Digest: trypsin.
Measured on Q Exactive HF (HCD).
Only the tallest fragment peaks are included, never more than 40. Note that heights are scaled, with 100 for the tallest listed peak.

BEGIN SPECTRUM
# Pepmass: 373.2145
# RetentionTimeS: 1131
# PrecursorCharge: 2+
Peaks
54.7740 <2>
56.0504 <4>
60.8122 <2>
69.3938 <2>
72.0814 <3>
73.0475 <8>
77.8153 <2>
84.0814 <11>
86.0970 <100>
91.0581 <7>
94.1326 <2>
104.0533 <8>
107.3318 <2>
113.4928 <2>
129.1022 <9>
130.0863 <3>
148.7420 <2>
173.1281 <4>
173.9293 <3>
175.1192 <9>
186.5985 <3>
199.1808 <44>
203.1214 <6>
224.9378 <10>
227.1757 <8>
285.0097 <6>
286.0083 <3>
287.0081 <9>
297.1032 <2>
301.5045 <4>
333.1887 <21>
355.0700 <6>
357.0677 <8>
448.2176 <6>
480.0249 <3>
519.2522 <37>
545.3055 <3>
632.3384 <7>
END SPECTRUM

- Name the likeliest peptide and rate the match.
  IIADASR
How sure: strong, 90%
Lower-ranked matches: LLADASR (very weak, 5%)
The sequence fits with Ile and with Leu.

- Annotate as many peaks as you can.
  y1	175.1192
y3	333.1887
y4	448.2176
y5	519.2522
y6	632.3384
b2	227.1757
a2	199.1808
immonium L/I	86.0970

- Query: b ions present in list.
  b2.

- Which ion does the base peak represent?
  It is immonium L/I at m/z 86.0970: the immonium ion of leucine or isoleucine.

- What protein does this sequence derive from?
  Pyridoxal 5'-phosphate synthase subunit PdxS (pdxS, A0ABY6I5F9), residues 271 to 277.